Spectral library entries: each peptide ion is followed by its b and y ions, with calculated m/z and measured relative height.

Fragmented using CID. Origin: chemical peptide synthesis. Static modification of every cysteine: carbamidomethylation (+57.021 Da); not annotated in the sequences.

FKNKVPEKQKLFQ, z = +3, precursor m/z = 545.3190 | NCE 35
268.17	1	y4++
276.17	82	b2+
294.14	51	y2+
309.19	41	b5++
332.19	3	y5++
357.72	7	b6++
390.21	29	b3+
396.24	54	y6++
407.23	12	y3+
422.24	25	b7++
460.76	4	y7++
486.29	65	b8++
509.29	329	y8++
518.31	50	b4+
535.32	25	y4+
550.32	10	b9++
558.82	34	y9++
614.36	26	b10++
617.38	105	b5+
622.87	103	y10++
663.38	110	y5+
670.91	192	b11++
679.89	999	y11++
714.43	4	b6+
744.44	295	b12++
791.48	47	y6+
843.47	28	b7+
920.52	11	y7+
971.57	12	b8+
1017.57	175	y8+
1099.63	7	b9+
1116.64	19	y9+
1227.72	1	b10+
1244.74	1	y10+

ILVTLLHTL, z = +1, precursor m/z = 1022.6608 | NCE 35
326.24	1	b3+
370.21	175	y3+
427.29	38	b4+
483.29	58	y4+
540.38	166	b5+
596.38	66	y5+
653.46	205	b6+
697.42	113	y6+
790.52	844	b7+
796.49	55	y7+
891.57	999	b8+
909.58	67	y8+

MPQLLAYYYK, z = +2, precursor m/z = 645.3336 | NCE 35
229.10	19	b2+
310.18	53	y2+
354.17	1	y5++
357.16	72	b3+
410.72	13	y6++
467.26	3	y7++
470.24	122	b4+
473.24	117	y3+
531.29	65	y8++
579.81	999	y9++
583.33	128	b5+
636.30	287	y4+
654.36	25	b6+
707.34	376	y5+
817.43	63	b7+
820.42	412	y6+
933.51	286	y7+
980.49	49	b8+
1061.57	203	y8+
1143.55	38	b9+
1158.62	161	y9+